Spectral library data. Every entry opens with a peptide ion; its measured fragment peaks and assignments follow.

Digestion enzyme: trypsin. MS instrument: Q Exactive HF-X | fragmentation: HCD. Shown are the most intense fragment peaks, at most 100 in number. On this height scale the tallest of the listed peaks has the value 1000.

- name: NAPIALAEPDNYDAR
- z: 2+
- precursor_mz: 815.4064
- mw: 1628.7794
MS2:
110.073 34
116.714 27
120.082 43
129.104 61
137.172 28
141.067 29
143.119 36
147.114 63
158.094 186 = a2
169.100 28 = int AP
171.114 30
173.094 27
175.121 106 = y1
183.151 486 = int PI-CO
185.130 54 = int IA
185.167 119
186.090 130 = b2
199.183 34
209.142 30
210.027 88
211.147 333 = int PI
213.162 112
214.121 36
215.141 43
227.178 34
246.159 397 = y2
254.152 30
266.117 39 = b3-NH3
282.185 601 = int API
283.144 284 = b3
284.200 85
299.175 42
299.212 28
300.926 101
312.052 37
313.191 27
325.189 30
347.233 34
351.209 30
353.222 70 = int APIA
361.188 31 = y3
363.206 31
367.277 100
368.233 55 = a4
370.212 30
379.202 77 = b4-NH3
385.213 28 = int ALAE
395.271 180 = int PIAL
396.228 113 = b4
417.958 28
418.243 85
422.243 40
438.313 56
439.272 39 = a5
450.240 159 = b5-NH3
466.309 139 = int PIALA
467.266 174 = b5
471.298 35
482.266 28
535.327 34
563.325 64 = b6-NH3
567.355 34
580.355 125 = b6
595.352 131 = int PIALAE
634.038 49
634.360 29 = b7-NH3
638.297 197 = y5
647.314 46
651.394 78 = b7
722.865 259 = y13(2+)
728.434 30
753.324 29 = y6
760.401 54
763.403 33 = b8-NH3
775.373 32
780.427 53 = b8
784.380 29
793.394 90
797.387 45
806.402 65 = parent-H2O(2+)
806.884 30
849.111 48
850.379 1000 = y7
859.477 40 = b9-H2O
918.454 43
937.492 57
961.420 68 = y8-H2O
979.422 509 = y8
1005.992 37
1026.594 43
1050.460 800 = y9
1079.553 46
1117.532 35
1163.546 467 = y10
1234.585 563 = y11
1237.627 35
1347.668 90 = y12
1379.691 33
1380.711 36
1444.731 121 = y13
ID confidence: 0.99

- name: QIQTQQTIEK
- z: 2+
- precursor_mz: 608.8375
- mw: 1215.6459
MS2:
101.073 331 = a1
110.073 74
120.083 42
128.072 62
129.068 126
129.104 474 = y1-H2O
130.088 162 = y1-NH3
136.077 713
143.120 152
145.099 124
147.115 361 = y1
163.110 45
169.136 49
177.105 94
187.148 40
196.147 188
197.131 441
212.104 52
213.089 61
214.158 564 = a2
218.498 45
224.141 138 = b2-H2O
225.126 117 = b2-NH3
226.122 91
230.117 61
242.153 189 = b2
244.097 86
244.134 47
244.170 67
246.185 46
249.163 1000
249.192 48
258.148 214 = y2-H2O
261.159 224
267.113 54
276.158 205 = y2
277.158 291
278.119 50
295.108 41
300.929 80
323.138 41
325.193 42
352.202 67 = b3-H2O
353.185 212 = b3-NH3
358.176 75 = int QTQ
360.229 113
370.041 42
370.211 57 = b3
378.147 74
389.246 84 = y3
391.204 57
396.156 154
396.713 49
397.139 42
417.411 69
436.225 85
443.121 64
446.267 62
453.249 45 = b4-H2O
454.237 92 = b4-NH3
463.222 78
470.746 66
471.114 66
479.257 135 = y8-H2O(2+)
489.274 114
490.292 210 = y4
502.182 70
509.804 54
512.737 64
514.269 47
545.299 42
565.278 43
569.280 68
570.253 43
583.307 41
590.823 53
591.325 158
591.816 69
592.260 127
599.833 764 = parent-H2O(2+)
618.333 306
691.335 309
709.375 47 = b6-H2O
729.380 108 = y6-NH3
746.420 159 = y6
747.356 149
774.344 40
791.424 56
804.426 127
810.417 53 = b7-H2O
811.407 80 = b7-NH3
844.377 105
847.463 472 = y7
861.405 854
905.468 109
957.504 64 = y8-H2O
958.501 164 = y8-NH3
975.520 390 = y8
1024.474 353
1052.547 68 = b9-H2O
ID confidence: 0.99

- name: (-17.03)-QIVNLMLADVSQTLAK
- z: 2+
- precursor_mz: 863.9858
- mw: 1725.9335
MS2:
103.610 11
104.054 15 = imm. M
107.050 14
116.175 10
123.027 11
129.103 17 = y1-H2O
130.087 24 = y1-NH3
130.734 11
132.103 40
133.088 31
139.023 39
147.115 50 = y1
167.017 19
177.113 12
200.142 56 = y2-H2O
200.203 93
214.098 11
214.121 246 = int VN
216.055 11
217.139 13 = int LM-CO
218.153 70 = y2
218.214 53
228.137 43 = int NL
228.234 17
245.134 20 = int LM
246.246 13
256.266 22
274.277 17
282.184 18
296.201 31 = a3
300.921 35
300.964 12
315.140 15
317.148 11 = int SQT
324.195 130 = b3
327.206 29 = int IVN
331.237 43 = y3
350.056 13
359.178 35 = int NLM
367.082 77
393.218 58
410.246 71 = a4
411.238 11
417.474 13
431.201 11 = int MLAD
432.287 81 = y4
438.240 422 = b4
472.265 12 = int NLML
480.257 10
498.178 74
506.304 45
523.329 95 = a5
534.295 13 = b5-NH3
543.322 12 = y5-NH3
550.119 37
551.325 1000 = b5
552.135 13
560.346 39 = y5
584.279 12
589.341 40
647.381 144 = y6
665.342 25 = b6-NH3
682.367 151 = b6
697.363 22
715.373 25
716.133 12
733.159 104
746.449 98 = y7
750.185 13
751.172 28
768.406 12
795.452 41 = b7
818.248 335
818.421 12
828.496 21
846.505 128
847.481 12
855.479 18
861.477 174 = y8
866.488 26 = b8
899.489 14
914.501 14 = y9-H2O
932.516 378 = y9
1027.587 17 = y10-H2O
1045.601 339 = y10
1158.629 12 = y11-H2O
1176.642 250 = y11
1289.732 35 = y12
1403.767 15 = y13
ID confidence: 0.99

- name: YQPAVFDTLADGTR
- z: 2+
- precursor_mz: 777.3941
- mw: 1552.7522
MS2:
101.073 20 = imm. Q
110.073 33
110.607 22
120.083 39 = imm. F
129.104 50
130.088 38
136.077 971 = imm. Y
140.290 41
140.401 18
141.104 133 = int PA-CO
143.120 22 = int AV-CO
147.046 18
147.115 45
159.094 27
169.099 453 = int PA
171.115 15 = int AV
173.131 18
175.109 17
175.124 45 = y1
181.063 42
181.099 565
183.115 16
185.094 18
186.126 21
200.142 16
201.126 57
202.089 16
203.105 33
204.137 47
211.110 14
215.142 15 = int TL
229.121 16
240.174 33
243.137 14
247.110 14
258.080 63
264.138 51 = a2
268.169 327 = int PAV
273.137 17
275.106 216 = b2-NH3
286.144 18
292.133 605 = b2
300.929 23
301.133 23
311.143 17
333.192 364 = y3
351.206 31
357.145 16
379.199 27
387.244 49
388.260 35
390.221 33
415.241 46 = int PAVF
448.217 43 = y4
460.225 35 = b4
487.330 16
504.264 41
519.259 102 = y5
530.268 70 = int PAVFD
531.283 19
559.296 34 = b5
613.308 18
622.824 39 = y12-H2O(2+)
631.316 18 = int PAVFDT
631.831 477 = y12(2+)
633.346 14
663.341 41
683.455 53
686.854 38 = y13-H2O(2+)
712.879 13
716.400 13
733.394 219 = y7
744.397 15
759.398 14
759.878 30
760.357 24
768.393 67 = parent-H2O(2+)
768.890 74 = parent-H2O(2+) iso1
812.500 25
817.469 24
848.421 210 = y8
919.440 17
930.479 21
941.546 39
954.520 26
977.475 14 = y9-H2O
995.491 532 = y9
1032.514 14
1050.539 16
1054.627 41
1083.577 13
1094.561 261 = y10
1164.589 20
1165.598 123 = y11
1244.647 21 = y12-H2O
1245.650 21 = y12-H2O iso1
1262.653 1000 = y12
1263.399 13
1325.679 16
1373.682 14 = y13-NH3
ID confidence: 0.99